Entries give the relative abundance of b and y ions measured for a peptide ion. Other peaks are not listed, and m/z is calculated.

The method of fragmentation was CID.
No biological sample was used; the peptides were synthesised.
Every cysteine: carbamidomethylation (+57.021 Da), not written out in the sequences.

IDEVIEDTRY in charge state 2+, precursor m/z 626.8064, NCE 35
m/z: 1139.521; Int: 200 y9
m/z: 1071.532; Int: 2900 b9
m/z: 1024.495; Int: 1300 y8
m/z: 915.431; Int: 500 b8
m/z: 895.452; Int: 2000 y7
m/z: 814.383; Int: 900 b7
m/z: 796.384; Int: 10000 y6
m/z: 699.356; Int: 1300 b6
m/z: 683.299; Int: 8999 y5
m/z: 570.313; Int: 6699 b5
m/z: 554.257; Int: 3301 y4
m/z: 536.269; Int: 9800 b9^2
m/z: 512.751; Int: 600 y8^2
m/z: 457.229; Int: 5200 b4
m/z: 439.230; Int: 3000 y3
m/z: 398.695; Int: 200 y6^2
m/z: 358.161; Int: 2400 b3
m/z: 342.153; Int: 300 y5^2
m/z: 338.182; Int: 900 y2
m/z: 229.118; Int: 2000 b2
m/z: 182.081; Int: 300 y1

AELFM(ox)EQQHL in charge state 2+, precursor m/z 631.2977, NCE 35
m/z: 1061.508; Int: 1500 y8
m/z: 993.435; Int: 400 b8
m/z: 948.424; Int: 3799 y7
m/z: 865.376; Int: 600 b7
m/z: 801.356; Int: 3701 y6
m/z: 737.317; Int: 1000 b6
m/z: 654.321; Int: 2100 y5
m/z: 608.275; Int: 2000 b5
m/z: 595.779; Int: 300 y9^2
m/z: 565.750; Int: 1700 b9^2
m/z: 531.258; Int: 10000 y8^2
m/z: 525.278; Int: 1100 y4
m/z: 474.716; Int: 1700 y7^2
m/z: 461.239; Int: 700 b4
m/z: 401.182; Int: 200 y6^2
m/z: 397.219; Int: 500 y3
m/z: 314.171; Int: 1600 b3
m/z: 269.161; Int: 600 y2
m/z: 201.087; Int: 1000 b2

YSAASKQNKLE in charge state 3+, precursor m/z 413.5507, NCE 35
m/z: 631.341; Int: 200 y5
m/z: 546.296; Int: 500 b10^2
m/z: 538.291; Int: 6099 y10^2
m/z: 494.775; Int: 10000 y9^2
m/z: 489.754; Int: 100 b9^2
m/z: 459.256; Int: 2200 y8^2
m/z: 423.738; Int: 500 y7^2
m/z: 393.177; Int: 200 b4
m/z: 380.222; Int: 100 y6^2
m/z: 316.174; Int: 600 y5^2
m/z: 304.656; Int: 400 b6^2
m/z: 252.145; Int: 200 y4^2
m/z: 251.103; Int: 1801 b2

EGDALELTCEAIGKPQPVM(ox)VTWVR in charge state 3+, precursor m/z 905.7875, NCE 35
m/z: 1487.705; Int: 1395 b14
m/z: 1359.610; Int: 1163 b13
m/z: 1302.588; Int: 2094 b12
m/z: 1228.651; Int: 2325 y10
m/z: 1207.632; Int: 930 y21^2
m/z: 1189.504; Int: 698 b11
m/z: 1172.114; Int: 2094 y20^2
m/z: 1131.598; Int: 465 y9
m/z: 1118.467; Int: 465 b10
m/z: 1115.572; Int: 10000 y19^2
m/z: 1051.050; Int: 6514 y18^2
m/z: 1003.539; Int: 3489 y8
m/z: 994.508; Int: 7207 y17^2
m/z: 989.424; Int: 233 b9
m/z: 943.984; Int: 3721 y16^2
m/z: 863.969; Int: 1395 y15^2
m/z: 829.394; Int: 930 b8
m/z: 807.418; Int: 465 y6
m/z: 799.448; Int: 930 y14^2
m/z: 792.882; Int: 465 b15^2
m/z: 763.929; Int: 2325 y13^2
m/z: 728.346; Int: 930 b7
m/z: 707.387; Int: 8140 y12^2
m/z: 678.876; Int: 4651 y11^2
m/z: 660.383; Int: 465 y5
m/z: 615.262; Int: 5815 b6
m/z: 561.314; Int: 233 y4
m/z: 502.273; Int: 698 y8^2
m/z: 486.219; Int: 465 b5

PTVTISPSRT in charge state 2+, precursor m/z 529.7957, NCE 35
m/z: 961.531; Int: 700 y9
m/z: 939.526; Int: 300 b9
m/z: 860.484; Int: 3501 y8
m/z: 761.415; Int: 5601 y7
m/z: 660.367; Int: 3799 y6
m/z: 599.340; Int: 800 b6
m/z: 547.283; Int: 10000 y5
m/z: 512.308; Int: 3401 b5
m/z: 481.269; Int: 400 y9^2
m/z: 470.267; Int: 5601 b9^2
m/z: 460.251; Int: 3799 y4
m/z: 430.745; Int: 400 y8^2
m/z: 399.224; Int: 1600 b4
m/z: 381.211; Int: 1300 y7^2
m/z: 363.199; Int: 400 y3
m/z: 298.176; Int: 700 b3
m/z: 199.108; Int: 900 b2

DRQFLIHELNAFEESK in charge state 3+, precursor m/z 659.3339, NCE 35
m/z: 1203.564; Int: 790 y10
m/z: 1152.616; Int: 263 b9
m/z: 1066.505; Int: 3949 y9
m/z: 1039.532; Int: 395 b8
m/z: 937.463; Int: 5000 y8
m/z: 915.444; Int: 1711 b15^2
m/z: 910.489; Int: 1053 b7
m/z: 871.928; Int: 8027 b14^2
m/z: 852.933; Int: 263 y14^2
m/z: 824.378; Int: 4476 y7
m/z: 807.407; Int: 4344 b13^2
m/z: 788.904; Int: 395 y13^2
m/z: 773.430; Int: 10000 b6
m/z: 742.886; Int: 1843 b12^2
m/z: 715.370; Int: 263 y12^2
m/z: 710.336; Int: 1579 y6
m/z: 669.352; Int: 3290 b11^2
m/z: 639.298; Int: 1975 y5
m/z: 633.833; Int: 2370 b10^2
m/z: 602.286; Int: 6317 y10^2
m/z: 576.812; Int: 2500 b9^2
m/z: 547.262; Int: 1053 b4
m/z: 520.270; Int: 10000 b8^2
m/z: 492.230; Int: 658 y4
m/z: 455.748; Int: 3686 b7^2
m/z: 400.194; Int: 263 b3
m/z: 363.187; Int: 527 y3
m/z: 272.135; Int: 263 b2
m/z: 234.145; Int: 1448 y2

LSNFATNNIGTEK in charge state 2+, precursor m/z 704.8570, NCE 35
m/z: 1295.623; Int: 200 y12
m/z: 1262.601; Int: 500 b12
m/z: 1208.591; Int: 800 y11
m/z: 1133.559; Int: 300 b11
m/z: 1094.548; Int: 2700 y10
m/z: 1032.511; Int: 300 b10
m/z: 975.489; Int: 2300 b9
m/z: 947.479; Int: 10000 y9
m/z: 876.442; Int: 8999 y8
m/z: 862.405; Int: 400 b8
m/z: 775.394; Int: 3799 y7
m/z: 748.362; Int: 300 b7
m/z: 661.352; Int: 1700 y6
m/z: 648.315; Int: 900 y12^2
m/z: 634.320; Int: 500 b6
m/z: 604.799; Int: 2400 y11^2
m/z: 547.309; Int: 1500 y5
m/z: 533.272; Int: 2000 b5
m/z: 462.235; Int: 2100 b4
m/z: 434.225; Int: 6401 y4
m/z: 377.203; Int: 900 y3
m/z: 331.179; Int: 100 y6^2
m/z: 315.166; Int: 900 b3
m/z: 276.155; Int: 600 y2

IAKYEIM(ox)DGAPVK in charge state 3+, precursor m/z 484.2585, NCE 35
m/z: 1138.545; Int: 200 y10
m/z: 733.355; Int: 1300 y7
m/z: 718.413; Int: 1300 b6
m/z: 669.342; Int: 10000 y12^2
m/z: 652.831; Int: 300 b12^2
m/z: 633.824; Int: 9702 y11^2
m/z: 605.329; Int: 1000 b5
m/z: 603.297; Int: 200 b11^2
m/z: 586.320; Int: 3799 y6
m/z: 569.776; Int: 5098 y10^2
m/z: 554.771; Int: 200 b10^2
m/z: 519.252; Int: 200 b9^2
m/z: 476.287; Int: 500 b4
m/z: 471.293; Int: 1600 y5
m/z: 433.228; Int: 2200 b7^2
m/z: 423.723; Int: 800 y8^2
m/z: 414.271; Int: 300 y4
m/z: 367.181; Int: 3000 y7^2
m/z: 359.710; Int: 700 b6^2
m/z: 343.234; Int: 600 y3
m/z: 313.223; Int: 100 b3
m/z: 293.663; Int: 200 y6^2
m/z: 238.647; Int: 200 b4^2
m/z: 185.128; Int: 1100 b2
m/z: 157.115; Int: 600 b3^2

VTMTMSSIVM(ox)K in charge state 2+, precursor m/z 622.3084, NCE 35
m/z: 1144.541; Int: 400 y10
m/z: 1097.504; Int: 1100 b10
m/z: 1043.493; Int: 5698 y9
m/z: 950.469; Int: 500 b9
m/z: 912.453; Int: 5601 y8
m/z: 851.400; Int: 600 b8
m/z: 811.405; Int: 5200 y7
m/z: 738.316; Int: 300 b7
m/z: 680.365; Int: 10000 y6
m/z: 651.284; Int: 500 b6
m/z: 593.333; Int: 4099 y5
m/z: 572.774; Int: 1500 y10^2
m/z: 564.252; Int: 3101 b5
m/z: 522.250; Int: 6201 y9^2
m/z: 506.301; Int: 1600 y4
m/z: 456.730; Int: 300 y8^2
m/z: 433.212; Int: 1801 b4
m/z: 406.206; Int: 100 y7^2
m/z: 393.217; Int: 2600 y3
m/z: 332.164; Int: 200 b3
m/z: 294.148; Int: 1300 y2
m/z: 201.123; Int: 1100 b2

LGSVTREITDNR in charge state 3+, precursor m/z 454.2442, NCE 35
m/z: 743.405; Int: 526 b7
m/z: 624.321; Int: 10000 y11^2
m/z: 618.321; Int: 351 y5
m/z: 595.810; Int: 8247 y10^2
m/z: 552.294; Int: 1930 y9^2
m/z: 536.785; Int: 1754 b10^2
m/z: 505.237; Int: 3860 y4
m/z: 502.760; Int: 5439 y8^2
m/z: 479.272; Int: 175 b9^2
m/z: 428.748; Int: 1404 b8^2
m/z: 404.189; Int: 877 y3
m/z: 372.206; Int: 526 b7^2
m/z: 357.213; Int: 351 b4
m/z: 289.162; Int: 3157 y2
m/z: 258.145; Int: 351 b3
m/z: 253.122; Int: 351 y4^2
m/z: 171.113; Int: 1228 b2

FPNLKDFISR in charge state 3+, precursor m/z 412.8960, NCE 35
m/z: 637.330; Int: 500 y5
m/z: 600.350; Int: 300 b5
m/z: 545.306; Int: 10000 y9^2
m/z: 522.303; Int: 600 y4
m/z: 496.780; Int: 4600 y8^2
m/z: 488.269; Int: 700 b8^2
m/z: 472.255; Int: 400 b4
m/z: 439.758; Int: 300 y7^2
m/z: 431.727; Int: 400 b7^2
m/z: 383.216; Int: 300 y6^2
m/z: 375.235; Int: 1000 y3
m/z: 359.171; Int: 500 b3
m/z: 358.192; Int: 700 b6^2
m/z: 319.169; Int: 200 y5^2
m/z: 262.151; Int: 1200 y2
m/z: 245.128; Int: 600 b2
m/z: 175.119; Int: 300 y1

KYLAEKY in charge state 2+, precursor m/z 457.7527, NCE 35
m/z: 786.403; Int: 10000 y6
m/z: 733.424; Int: 5615 b6
m/z: 623.340; Int: 6440 y5
m/z: 605.329; Int: 4932 b5
m/z: 510.256; Int: 2466 y4
m/z: 476.287; Int: 822 b4
m/z: 439.219; Int: 1370 y3
m/z: 405.250; Int: 1370 b3
m/z: 393.705; Int: 274 y6^2
m/z: 367.216; Int: 1233 b6^2
m/z: 312.174; Int: 137 y5^2
m/z: 310.176; Int: 2054 y2
m/z: 292.166; Int: 1233 b2
m/z: 182.081; Int: 3289 y1